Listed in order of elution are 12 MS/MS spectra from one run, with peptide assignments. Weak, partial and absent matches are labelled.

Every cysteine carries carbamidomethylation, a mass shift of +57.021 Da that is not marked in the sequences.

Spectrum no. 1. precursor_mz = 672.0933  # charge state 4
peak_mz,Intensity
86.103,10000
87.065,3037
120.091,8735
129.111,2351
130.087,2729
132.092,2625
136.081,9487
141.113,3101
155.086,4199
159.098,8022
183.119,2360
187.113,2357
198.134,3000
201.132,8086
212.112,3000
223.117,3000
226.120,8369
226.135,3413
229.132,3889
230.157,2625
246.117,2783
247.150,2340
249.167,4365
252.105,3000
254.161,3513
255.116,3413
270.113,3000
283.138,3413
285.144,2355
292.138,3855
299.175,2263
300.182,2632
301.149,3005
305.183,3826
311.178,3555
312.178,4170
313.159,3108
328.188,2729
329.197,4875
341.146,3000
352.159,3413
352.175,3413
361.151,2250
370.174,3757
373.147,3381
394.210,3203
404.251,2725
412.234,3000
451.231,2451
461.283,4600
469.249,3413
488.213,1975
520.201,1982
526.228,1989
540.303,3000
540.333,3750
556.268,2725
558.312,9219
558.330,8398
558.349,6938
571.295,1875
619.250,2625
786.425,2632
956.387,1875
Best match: none found

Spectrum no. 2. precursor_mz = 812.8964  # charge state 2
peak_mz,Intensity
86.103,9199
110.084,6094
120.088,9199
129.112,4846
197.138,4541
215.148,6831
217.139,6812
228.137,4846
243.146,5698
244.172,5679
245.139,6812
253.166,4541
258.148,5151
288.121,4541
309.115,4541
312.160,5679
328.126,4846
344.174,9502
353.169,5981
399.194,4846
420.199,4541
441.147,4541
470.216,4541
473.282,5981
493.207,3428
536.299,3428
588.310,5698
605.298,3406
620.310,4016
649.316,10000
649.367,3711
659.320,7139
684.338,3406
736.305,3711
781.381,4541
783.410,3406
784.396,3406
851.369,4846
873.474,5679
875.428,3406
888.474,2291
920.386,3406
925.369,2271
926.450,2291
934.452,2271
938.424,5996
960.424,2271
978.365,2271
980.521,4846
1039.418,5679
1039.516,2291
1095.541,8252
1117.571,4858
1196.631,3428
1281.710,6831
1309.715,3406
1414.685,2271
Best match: no reliable match

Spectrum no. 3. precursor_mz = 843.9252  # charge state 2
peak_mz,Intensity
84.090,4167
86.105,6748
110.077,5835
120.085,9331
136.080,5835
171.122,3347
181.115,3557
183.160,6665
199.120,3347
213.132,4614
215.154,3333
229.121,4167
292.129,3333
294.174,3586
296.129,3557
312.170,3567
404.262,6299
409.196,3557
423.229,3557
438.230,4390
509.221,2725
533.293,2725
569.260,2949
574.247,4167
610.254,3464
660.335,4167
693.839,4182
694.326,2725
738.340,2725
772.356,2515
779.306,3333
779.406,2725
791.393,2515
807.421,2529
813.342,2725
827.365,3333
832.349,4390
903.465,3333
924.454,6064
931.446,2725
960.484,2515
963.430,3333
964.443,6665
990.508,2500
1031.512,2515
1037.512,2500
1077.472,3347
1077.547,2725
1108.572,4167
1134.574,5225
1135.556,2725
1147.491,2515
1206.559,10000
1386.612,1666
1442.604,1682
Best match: no reliable match

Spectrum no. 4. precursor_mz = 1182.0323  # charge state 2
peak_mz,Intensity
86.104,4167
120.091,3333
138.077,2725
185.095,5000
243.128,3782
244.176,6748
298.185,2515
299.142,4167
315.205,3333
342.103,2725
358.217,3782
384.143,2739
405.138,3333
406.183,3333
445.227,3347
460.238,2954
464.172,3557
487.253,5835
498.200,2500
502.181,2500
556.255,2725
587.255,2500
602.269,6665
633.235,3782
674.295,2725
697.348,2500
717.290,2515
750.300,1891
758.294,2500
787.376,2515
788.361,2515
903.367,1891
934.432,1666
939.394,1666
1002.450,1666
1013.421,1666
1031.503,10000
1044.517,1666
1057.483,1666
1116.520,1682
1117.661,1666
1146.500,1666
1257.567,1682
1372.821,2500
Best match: not identified

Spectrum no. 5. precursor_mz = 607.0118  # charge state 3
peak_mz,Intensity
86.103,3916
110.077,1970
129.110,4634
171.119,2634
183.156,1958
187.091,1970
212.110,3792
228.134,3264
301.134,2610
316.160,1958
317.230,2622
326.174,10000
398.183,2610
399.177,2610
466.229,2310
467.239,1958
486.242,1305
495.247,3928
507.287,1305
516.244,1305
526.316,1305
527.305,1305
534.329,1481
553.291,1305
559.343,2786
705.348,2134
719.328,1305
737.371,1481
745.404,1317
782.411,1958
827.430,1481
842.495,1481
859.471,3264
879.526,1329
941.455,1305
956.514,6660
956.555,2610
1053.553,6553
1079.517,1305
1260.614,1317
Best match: IGGVPLDLPPNWLEGLK picked at isotope +1 (90%)
Peak assignments: 317.230 y3, 559.343 y5, 745.404 y6, 859.471 y7, 956.514 y8, 1053.553 y9, 527.305 y9²⁺, 171.119 b2, 228.134 b3, 326.174 int PLD, 398.183 int PNW, 737.371 int PPNWLE

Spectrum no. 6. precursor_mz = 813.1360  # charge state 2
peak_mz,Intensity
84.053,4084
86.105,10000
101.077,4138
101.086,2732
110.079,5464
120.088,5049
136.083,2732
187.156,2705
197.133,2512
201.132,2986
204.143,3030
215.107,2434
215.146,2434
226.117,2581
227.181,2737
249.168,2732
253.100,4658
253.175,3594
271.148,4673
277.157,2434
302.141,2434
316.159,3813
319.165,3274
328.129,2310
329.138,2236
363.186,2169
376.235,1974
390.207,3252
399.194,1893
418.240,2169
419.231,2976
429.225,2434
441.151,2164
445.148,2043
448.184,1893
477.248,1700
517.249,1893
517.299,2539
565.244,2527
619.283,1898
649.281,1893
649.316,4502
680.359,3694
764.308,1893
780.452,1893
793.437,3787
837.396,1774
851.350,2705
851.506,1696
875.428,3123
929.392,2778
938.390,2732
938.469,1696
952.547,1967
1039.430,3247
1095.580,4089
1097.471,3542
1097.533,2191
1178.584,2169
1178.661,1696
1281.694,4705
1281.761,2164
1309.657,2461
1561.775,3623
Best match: no peptide assigned

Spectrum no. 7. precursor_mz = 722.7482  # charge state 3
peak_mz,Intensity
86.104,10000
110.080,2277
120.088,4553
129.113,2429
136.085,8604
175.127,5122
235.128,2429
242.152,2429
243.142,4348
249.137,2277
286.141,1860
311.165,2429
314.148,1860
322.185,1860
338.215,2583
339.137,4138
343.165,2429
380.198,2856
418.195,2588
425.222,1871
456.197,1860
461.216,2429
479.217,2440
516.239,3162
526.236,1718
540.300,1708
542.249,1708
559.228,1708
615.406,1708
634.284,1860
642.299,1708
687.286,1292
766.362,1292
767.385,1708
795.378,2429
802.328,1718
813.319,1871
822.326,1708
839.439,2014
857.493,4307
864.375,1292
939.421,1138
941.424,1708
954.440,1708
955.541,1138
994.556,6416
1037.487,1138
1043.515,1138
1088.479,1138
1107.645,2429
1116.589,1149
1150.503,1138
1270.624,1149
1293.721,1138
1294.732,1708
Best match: unidentified

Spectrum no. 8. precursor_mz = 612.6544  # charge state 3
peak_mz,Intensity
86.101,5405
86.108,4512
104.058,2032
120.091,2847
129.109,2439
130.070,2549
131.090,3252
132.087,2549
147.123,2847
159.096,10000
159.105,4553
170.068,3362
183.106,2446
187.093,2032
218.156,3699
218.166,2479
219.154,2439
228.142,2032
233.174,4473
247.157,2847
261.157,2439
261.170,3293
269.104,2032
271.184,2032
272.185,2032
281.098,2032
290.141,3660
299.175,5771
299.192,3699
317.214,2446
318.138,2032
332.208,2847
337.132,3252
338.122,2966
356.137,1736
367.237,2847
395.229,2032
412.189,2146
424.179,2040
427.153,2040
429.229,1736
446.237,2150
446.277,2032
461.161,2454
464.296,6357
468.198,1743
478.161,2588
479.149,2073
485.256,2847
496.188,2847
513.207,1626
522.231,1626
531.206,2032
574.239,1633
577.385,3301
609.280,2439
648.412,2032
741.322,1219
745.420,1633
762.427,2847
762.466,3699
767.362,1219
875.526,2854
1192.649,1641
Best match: SAGNNSLMWLNALFVAK (70%); SAGNNSIMWLNALFVAK (25%)
Peak assignments, taking the likeliest candidate: 218.156 y2, 317.214 y3, 464.296 y4, 577.385 y5, 648.412 y6, 762.466 y7, 875.526 y8, 1192.649 y10, 531.206 b6, 446.277 y4-H2O, 745.420 y7-NH3, 427.153 b5-NH3, 513.207 b6-H2O

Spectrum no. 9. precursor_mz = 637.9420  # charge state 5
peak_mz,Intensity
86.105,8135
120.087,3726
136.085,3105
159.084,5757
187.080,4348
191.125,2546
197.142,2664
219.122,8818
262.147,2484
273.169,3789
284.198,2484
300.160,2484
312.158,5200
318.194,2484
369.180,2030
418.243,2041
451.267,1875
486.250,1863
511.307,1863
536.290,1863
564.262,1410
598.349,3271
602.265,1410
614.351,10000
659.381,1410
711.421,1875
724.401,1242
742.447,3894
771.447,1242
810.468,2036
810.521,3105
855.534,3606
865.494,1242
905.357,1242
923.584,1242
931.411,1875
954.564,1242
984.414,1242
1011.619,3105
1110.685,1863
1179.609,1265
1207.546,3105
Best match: no peptide assigned

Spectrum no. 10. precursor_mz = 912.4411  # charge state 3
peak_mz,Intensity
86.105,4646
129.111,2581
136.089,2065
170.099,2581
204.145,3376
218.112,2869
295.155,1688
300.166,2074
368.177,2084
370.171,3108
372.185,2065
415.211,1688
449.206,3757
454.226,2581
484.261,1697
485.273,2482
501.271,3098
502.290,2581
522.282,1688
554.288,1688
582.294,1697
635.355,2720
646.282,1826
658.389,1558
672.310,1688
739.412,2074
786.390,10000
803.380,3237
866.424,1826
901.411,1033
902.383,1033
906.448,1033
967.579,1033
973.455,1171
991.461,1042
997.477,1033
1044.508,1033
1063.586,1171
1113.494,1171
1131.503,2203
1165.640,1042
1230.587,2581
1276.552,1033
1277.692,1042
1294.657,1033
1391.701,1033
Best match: no peptide assigned

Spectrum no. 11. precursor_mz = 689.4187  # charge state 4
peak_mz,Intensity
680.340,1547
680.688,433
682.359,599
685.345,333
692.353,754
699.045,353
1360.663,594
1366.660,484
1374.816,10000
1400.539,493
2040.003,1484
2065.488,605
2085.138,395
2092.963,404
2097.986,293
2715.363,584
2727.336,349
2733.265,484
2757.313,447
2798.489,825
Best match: none found

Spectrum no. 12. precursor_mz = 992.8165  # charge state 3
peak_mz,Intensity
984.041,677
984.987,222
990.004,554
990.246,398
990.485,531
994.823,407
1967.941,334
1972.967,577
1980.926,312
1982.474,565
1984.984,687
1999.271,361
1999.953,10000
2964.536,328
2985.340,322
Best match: QFNNLYEVLGENFKRM[Oxidation]VTLGEDTSR (55%); other (45%)
Peak assignments: 984.987 y17²⁺, 1999.953 b16, 990.485 b8-H2O

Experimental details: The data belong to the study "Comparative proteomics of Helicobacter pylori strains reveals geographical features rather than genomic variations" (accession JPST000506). Sample details: organism: Helicobacter pylori. Protein digestion was performed with trypsin.